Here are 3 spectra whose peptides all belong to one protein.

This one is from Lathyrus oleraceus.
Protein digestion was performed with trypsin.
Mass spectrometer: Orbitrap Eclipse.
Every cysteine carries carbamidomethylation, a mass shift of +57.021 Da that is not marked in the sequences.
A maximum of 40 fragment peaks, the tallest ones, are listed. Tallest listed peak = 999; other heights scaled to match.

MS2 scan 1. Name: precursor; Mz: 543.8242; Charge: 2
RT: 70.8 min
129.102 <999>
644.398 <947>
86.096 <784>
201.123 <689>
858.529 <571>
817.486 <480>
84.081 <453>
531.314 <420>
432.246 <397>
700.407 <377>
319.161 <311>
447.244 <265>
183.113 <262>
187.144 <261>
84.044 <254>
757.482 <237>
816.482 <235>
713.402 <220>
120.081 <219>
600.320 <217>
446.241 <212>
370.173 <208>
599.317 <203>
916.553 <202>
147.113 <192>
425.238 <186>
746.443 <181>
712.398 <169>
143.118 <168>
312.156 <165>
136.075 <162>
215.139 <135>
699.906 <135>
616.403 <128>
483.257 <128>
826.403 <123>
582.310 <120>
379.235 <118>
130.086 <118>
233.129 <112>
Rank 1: EVTILVIGDK
Match confidence: very strong
Interpreted peaks:
129.102,y1-H2O
644.398,y6
86.096,immonium L/I
201.123,a2
858.529,y8
84.081,immonium K-NH3
531.314,y5
432.246,y4
319.161,y3
187.144,int TI-CO
84.044,immonium E-H2O
757.482,y7
147.113,y1
425.238,b4-H2O
312.156,b3-H2O
215.139,int TI
130.086,y1-NH3
Another precursor seems to contribute: KTPGSQIVAELDKLK (3+), giving b6 599.317, y5 616.403, b7 712.398, y7 816.482

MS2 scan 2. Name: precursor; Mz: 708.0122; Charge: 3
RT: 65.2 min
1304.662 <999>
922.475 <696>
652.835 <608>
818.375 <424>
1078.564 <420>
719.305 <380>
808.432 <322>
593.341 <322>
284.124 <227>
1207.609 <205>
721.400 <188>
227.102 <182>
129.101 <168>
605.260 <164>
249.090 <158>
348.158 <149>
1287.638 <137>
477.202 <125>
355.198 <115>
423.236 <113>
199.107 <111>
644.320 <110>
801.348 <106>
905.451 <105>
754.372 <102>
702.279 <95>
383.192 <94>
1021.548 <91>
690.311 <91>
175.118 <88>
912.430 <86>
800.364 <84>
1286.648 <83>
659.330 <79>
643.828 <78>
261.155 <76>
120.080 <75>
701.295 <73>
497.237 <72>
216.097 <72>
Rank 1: TM(+15.99)VEQNVPEGVNSQGLTFR
Match confidence: very strong
Interpreted peaks:
1304.662,y12
922.475,y8
652.835,y12++
818.375,b7
1078.564,y10
719.305,b6
808.432,y7
593.341,y5
284.124,int PEG
1207.609,y11
721.400,y6
227.102,int PE
605.260,b5
249.090,b2
348.158,b3
1287.638,y12-NH3
477.202,b4
423.236,y3
199.107,int PE-CO
644.320,y12-NH3++
801.348,b7-NH3
905.451,y8-NH3
754.372,b7-CH4SO
702.279,b6-NH3
383.192,int VPEG
1021.548,y9
175.118,y1
800.364,b7-H2O
1286.648,y12-H2O
643.828,y12-H2O++
120.080,immonium F
701.295,b6-H2O
497.237,int PEGVN
216.097,int SQ

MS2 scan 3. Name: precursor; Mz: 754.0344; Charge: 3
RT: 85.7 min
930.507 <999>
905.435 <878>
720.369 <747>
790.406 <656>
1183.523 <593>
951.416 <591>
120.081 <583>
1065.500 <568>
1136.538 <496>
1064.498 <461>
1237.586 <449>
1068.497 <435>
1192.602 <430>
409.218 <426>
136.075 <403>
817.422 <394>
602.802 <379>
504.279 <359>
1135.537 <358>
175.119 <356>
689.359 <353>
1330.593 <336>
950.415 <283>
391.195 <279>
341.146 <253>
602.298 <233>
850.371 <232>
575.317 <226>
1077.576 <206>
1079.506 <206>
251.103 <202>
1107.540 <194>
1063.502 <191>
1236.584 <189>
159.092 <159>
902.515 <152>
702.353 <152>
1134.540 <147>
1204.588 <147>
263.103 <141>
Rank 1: SALHPVDPLFDYDTNALTDR
Match confidence: very strong
Interpreted peaks:
930.507,b9
905.435,y8
720.369,b7
790.406,y7
1183.523,y10
120.081,immonium F
1068.497,y9
1192.602,b11
409.218,b4
136.075,immonium Y
817.422,b8
504.279,y4
175.119,y1
689.359,y6
1330.593,y11
391.195,y3
575.317,y5
1077.576,b10
902.515,a9
702.353,b7-H2O
263.103,int FD

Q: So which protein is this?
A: Mitochondrial Rho GTPase (KIW84_061693, A0A9D4W4X0, Pisum sativum).

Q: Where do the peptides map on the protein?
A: EVTILVIGDK (13-22), SALHPVDPLFDYDTNALTDR (175-194), TMVEQNVPEGVNSQGLTFR (241-259).

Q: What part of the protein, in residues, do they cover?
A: 49 of 640 residues, which is 8%.